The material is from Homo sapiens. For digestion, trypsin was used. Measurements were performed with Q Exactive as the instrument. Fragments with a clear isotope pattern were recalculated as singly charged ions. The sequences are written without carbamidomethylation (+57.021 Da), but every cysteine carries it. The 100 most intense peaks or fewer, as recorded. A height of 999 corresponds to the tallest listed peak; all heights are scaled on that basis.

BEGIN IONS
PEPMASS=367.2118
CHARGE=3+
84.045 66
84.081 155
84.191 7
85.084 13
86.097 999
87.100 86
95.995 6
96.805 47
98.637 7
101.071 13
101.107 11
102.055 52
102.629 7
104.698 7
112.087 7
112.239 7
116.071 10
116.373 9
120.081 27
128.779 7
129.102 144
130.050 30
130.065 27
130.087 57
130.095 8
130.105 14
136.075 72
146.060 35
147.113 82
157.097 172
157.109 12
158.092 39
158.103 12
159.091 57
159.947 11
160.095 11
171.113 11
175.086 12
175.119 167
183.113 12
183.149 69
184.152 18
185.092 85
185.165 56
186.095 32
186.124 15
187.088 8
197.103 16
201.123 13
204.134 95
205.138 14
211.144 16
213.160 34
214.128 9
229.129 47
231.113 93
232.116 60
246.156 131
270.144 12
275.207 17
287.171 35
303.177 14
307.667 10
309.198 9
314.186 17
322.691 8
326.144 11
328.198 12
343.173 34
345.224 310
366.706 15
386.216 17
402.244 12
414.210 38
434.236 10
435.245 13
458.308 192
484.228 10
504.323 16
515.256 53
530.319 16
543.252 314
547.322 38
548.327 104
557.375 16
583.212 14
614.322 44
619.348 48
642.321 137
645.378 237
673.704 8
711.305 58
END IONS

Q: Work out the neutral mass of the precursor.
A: Evaluating 3 × (m/z − 1.00728) gives 1098.614 Da.

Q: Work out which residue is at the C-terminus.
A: Arginine [R].

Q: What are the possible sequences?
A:
1. GREAEVLVAR [confident]

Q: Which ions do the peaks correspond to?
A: y1 (175.12), y2 (246.16), y3 (345.22), y4 (458.31), y5 (557.38), b2 (214.13), b3 (343.17), b4 (414.21), b5 (543.25), b6 (642.32), y1-H2O (157.11), y1-NH3 (158.09), y2-NH3 (229.13), y3-NH3 (328.20), b2-NH3 (197.10), b3-NH3 (326.14), a4 (386.22), a5 (515.26), a6 (614.32), VA internal (171.11), VL-CO internal (185.17), VL internal (213.16), imm. E-H2O (84.05), imm. L/I (86.10), imm. E (102.06), imm. R-NH3 (112.09), imm. L/I 13C (87.10)

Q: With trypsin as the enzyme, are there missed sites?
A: 1: after R2.